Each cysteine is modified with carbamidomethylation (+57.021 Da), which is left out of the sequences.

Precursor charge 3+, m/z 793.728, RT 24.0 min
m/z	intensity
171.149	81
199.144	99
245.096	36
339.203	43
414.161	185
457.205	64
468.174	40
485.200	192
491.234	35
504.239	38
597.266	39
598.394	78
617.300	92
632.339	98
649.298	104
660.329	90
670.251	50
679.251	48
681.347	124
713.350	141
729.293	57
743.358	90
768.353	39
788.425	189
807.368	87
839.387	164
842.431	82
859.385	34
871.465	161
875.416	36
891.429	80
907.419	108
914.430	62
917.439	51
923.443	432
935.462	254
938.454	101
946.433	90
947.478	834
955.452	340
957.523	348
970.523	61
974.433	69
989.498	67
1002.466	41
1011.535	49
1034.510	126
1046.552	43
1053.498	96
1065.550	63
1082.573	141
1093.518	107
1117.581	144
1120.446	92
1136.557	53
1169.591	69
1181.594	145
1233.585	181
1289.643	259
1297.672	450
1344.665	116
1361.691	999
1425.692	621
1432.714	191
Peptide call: no peptide assigned
Precursor neutral mass: 2378.162 Da

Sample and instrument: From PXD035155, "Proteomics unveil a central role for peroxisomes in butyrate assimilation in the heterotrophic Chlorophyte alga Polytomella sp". The biological source of the sample is Polytomella sp. SAG 198.80. Recorded for this sample: strain: SAG 198.80; material: cells; medium: HAP medium with acetate (1 gC/L); time: exponential growth phase. The digest was prepared with trypsin. Acquisition was done on Q Exactive HF.